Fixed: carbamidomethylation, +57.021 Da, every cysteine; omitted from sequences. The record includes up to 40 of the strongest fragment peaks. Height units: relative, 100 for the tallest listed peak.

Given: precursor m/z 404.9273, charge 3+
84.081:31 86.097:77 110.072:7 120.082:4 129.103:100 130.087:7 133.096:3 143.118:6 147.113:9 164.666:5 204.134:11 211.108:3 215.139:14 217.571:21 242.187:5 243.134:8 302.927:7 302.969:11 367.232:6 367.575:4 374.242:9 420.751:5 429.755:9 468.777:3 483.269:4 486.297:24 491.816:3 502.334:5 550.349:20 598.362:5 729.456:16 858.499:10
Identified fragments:
y1 +K	147.11
y2 +G	204.13
y4 +GI	374.24
y5 +K	502.33
y8 +GGI	729.46
y9 +E	858.50
y9++	429.76
y10++ +L	486.30
y11++ +K	550.35
y11+++	367.23
b2 +IK	242.19
b6	598.36
y1-H2O	129.10
y1-NH3	130.09
y9-H2O++	420.75
int LE-CO	215.14
int LE	243.13
imm(K-NH3)	84.08
imm(L/I)	86.10
Sequences that fit:
  IKLEGGIKGIGK - 99%
Formula: C55H101N15O15
Theoretical neutral mass: 1211.7602 Da
Precursor error: -0.1 ppm
Source protein: Nucleosome-remodeling factor subunit BPTF (BPTF, Q12830)
Location: 1208-1219
Protein's organism: Homo sapiens

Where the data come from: The analysed material came from Homo sapiens. Sample details: strain: HEK293; material: cells; extract: FLAG immunoprecipitation. Protease used: trypsin. The peptide ions were fragmented by HCD; the mass spectrometer was Q Exactive HF.